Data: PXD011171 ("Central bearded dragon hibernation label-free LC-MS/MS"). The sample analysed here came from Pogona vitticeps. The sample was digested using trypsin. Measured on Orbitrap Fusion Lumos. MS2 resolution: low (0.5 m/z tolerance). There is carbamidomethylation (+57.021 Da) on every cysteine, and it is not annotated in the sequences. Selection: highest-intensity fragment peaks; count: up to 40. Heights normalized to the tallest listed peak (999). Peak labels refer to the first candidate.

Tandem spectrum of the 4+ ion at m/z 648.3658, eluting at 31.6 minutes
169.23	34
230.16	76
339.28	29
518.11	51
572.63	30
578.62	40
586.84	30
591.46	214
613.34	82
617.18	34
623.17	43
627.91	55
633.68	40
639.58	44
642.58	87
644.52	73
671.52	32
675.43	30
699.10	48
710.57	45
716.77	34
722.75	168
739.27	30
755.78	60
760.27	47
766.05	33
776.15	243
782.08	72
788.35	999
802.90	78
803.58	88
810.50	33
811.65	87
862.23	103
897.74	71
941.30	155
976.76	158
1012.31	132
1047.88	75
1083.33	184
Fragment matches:
y6+ 671.52
y15++ 776.15
y16++ 811.65
y17++ 862.23
y18++ 897.74
y19++ 941.30
y20++ 976.76
y21++ 1012.31
y22++ 1047.88
y23++ 1083.33
y23+++ 722.75
b2+ 230.16
b8+ 710.57
Top candidate: TKPVAAAASATAPAKRPASATPGQNKK
Certainty: 0.99
Not ruled out: none close
Monoisotopic mass: 2589.4351 Da
Precursor error: -0.4 ppm
Share of listed intensity explained: 39%
Backbone bonds with an ion: 11 of 26
Protein: Microtubule-associated protein (LOC110082539, A0ABM5GME4)
Organism: Pogona vitticeps
Order taken from the database: T1-K2, P3-V4, P13-T21, P22-K27